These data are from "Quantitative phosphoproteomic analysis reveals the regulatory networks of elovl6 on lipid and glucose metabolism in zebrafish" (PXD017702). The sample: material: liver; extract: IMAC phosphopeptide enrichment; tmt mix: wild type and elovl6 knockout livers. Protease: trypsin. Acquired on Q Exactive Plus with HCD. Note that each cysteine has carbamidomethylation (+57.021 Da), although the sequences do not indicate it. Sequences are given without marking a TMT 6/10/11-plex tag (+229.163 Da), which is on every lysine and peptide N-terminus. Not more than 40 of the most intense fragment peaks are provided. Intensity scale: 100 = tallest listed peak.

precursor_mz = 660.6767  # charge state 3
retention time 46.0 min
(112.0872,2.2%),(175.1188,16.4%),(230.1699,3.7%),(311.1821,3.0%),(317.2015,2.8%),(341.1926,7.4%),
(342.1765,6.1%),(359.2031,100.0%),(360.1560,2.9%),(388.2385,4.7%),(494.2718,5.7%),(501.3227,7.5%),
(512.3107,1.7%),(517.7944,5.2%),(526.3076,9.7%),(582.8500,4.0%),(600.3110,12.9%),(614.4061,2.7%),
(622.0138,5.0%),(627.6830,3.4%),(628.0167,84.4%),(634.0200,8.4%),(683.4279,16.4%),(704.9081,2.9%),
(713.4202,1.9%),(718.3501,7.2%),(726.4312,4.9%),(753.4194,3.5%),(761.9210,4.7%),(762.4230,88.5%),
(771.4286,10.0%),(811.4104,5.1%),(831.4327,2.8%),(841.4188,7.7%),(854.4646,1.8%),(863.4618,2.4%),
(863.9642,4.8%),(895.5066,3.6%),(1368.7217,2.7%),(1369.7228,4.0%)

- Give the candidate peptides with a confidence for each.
  SALLS[Phospho]PDRLPFDPSR (secure, 99%)

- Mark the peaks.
  * 175.1188 = y1
* 359.2031 = y3
* 718.3501 = y6
* 831.4327 = y7
* 494.2718 = y8++
* 600.3110 = y10++
* 317.2015 = b1
* 388.2385 = b2
* 501.3227 = b3
* 614.4061 = b4
* 811.4104 = b12++
* 341.1926 = y3-H2O
* 342.1765 = y3-NH3
* 683.4279 = b5-H3PO4
* 895.5066 = b7-H3PO4
* 526.3076 = b8-H3PO4++
* 582.8500 = b9-H3PO4++
* 704.9081 = b11-H3PO4++
* 762.4230 = b12-H3PO4++
* 854.4646 = b14-H3PO4++
* 628.0167 = precursor-H3PO4+++
* 360.1560 = int PFD
* 112.0872 = immonium R-NH3
* 230.1699 = tag ion

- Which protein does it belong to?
  Ribosomal RNA processing protein 1 homolog A (rrp1, A0A8M9QJV2), residues 609 to 623.

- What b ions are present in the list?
  b1, b2, b3, b4 and b12.

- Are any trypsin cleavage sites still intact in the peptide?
  1 (after R8).

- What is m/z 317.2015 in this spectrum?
  The peak at m/z 317.2015 is assigned to b1, which represents the first residue (S), charge 1+.